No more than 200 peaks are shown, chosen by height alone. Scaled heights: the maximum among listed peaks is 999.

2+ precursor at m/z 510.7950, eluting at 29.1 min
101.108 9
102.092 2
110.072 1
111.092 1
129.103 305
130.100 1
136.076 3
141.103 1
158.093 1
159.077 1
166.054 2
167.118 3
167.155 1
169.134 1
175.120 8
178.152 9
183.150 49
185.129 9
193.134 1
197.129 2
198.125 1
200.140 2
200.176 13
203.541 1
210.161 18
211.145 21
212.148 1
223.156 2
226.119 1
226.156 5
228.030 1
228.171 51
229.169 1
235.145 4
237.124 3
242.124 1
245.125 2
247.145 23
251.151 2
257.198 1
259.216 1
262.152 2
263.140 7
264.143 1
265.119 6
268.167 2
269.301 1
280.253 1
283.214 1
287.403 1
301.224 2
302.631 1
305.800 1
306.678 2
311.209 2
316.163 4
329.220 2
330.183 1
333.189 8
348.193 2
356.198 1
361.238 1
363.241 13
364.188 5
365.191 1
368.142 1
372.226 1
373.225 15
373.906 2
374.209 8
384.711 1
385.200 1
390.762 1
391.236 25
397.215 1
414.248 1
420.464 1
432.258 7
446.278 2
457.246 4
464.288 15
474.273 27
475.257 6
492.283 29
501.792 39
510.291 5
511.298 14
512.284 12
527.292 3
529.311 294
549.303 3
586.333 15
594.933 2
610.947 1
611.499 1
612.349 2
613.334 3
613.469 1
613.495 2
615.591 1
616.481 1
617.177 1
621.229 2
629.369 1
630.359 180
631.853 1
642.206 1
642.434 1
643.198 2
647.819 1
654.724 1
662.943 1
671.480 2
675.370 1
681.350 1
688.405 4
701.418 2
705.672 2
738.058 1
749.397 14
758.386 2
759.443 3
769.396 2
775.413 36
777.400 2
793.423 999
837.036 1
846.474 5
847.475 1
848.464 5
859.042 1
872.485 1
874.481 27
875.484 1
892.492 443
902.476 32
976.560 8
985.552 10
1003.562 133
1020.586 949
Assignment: KVYTPVASR
Confidence in the match: 0.99
Other contenders: none found
Modifications: none | Formula: C46H77N13O13 | Monoisotopic mass: 1019.5764 Da | Matched intensity: 82% | Source protein: E3 ubiquitin-protein ligase RAD18 (RAD18, Q9NS91) | Taxon: Homo sapiens | Measured neutral mass: 1019.575 Da | Residues whose order the peaks leave open: none
Labelled peaks: 101.108 -> a1 | 136.076 -> imm Y | 158.093 -> y1-NH3 | 159.077 -> AS internal | 169.134 -> PV-CO internal | 175.120 -> y1 | 197.129 -> PV internal | 200.176 -> a2 | 210.161 -> b2-H2O | 211.145 -> b2-NH3 | 212.148 -> b2-NH3 M+1 | 228.171 -> b2 | 235.145 -> VY-CO internal | 237.124 -> YT-CO internal | 245.125 -> y2-NH3 | 262.152 -> y2 | 263.140 -> VY internal | 264.143 -> VY internal M+1 | 265.119 -> YT internal | 268.167 -> PVA internal | 306.678 -> y6-H2O²⁺ | 316.163 -> y3-NH3 | 333.189 -> y3 | 363.241 -> a3 | 364.188 -> VYT internal | 365.191 -> VYT internal M+1 | 373.225 -> b3-H2O | 374.209 -> b3-NH3 | 391.236 -> b3 | 397.215 -> y7²⁺ | 414.248 -> y4-H2O | 432.258 -> y4 | 464.288 -> a4 | 474.273 -> b4-H2O | 475.257 -> b4-NH3 | 492.283 -> b4 | 501.792 -> precursor-H2O²⁺ | 529.311 -> y5 | 612.349 -> y6-H2O | 613.334 -> y6-NH3 | 630.359 -> y6 | 688.405 -> b6 | 759.443 -> b7 | 775.413 -> y7-H2O | 793.423 -> y7 | 846.474 -> b8 | 847.475 -> b8 M+1 | 874.481 -> y8-H2O | 875.484 -> y8-H2O M+1 | 892.492 -> y8 | 1020.586 -> precursor

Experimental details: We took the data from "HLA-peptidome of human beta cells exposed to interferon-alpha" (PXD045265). The sample is from Homo sapiens. The sample: strain: ECN90 beta-cell line; material: pancreatic beta cells; treatment: interferon-alpha; fraction: even HPLC fractions pool. The samples were not digested with a protease. The instrument used was Q Exactive HF.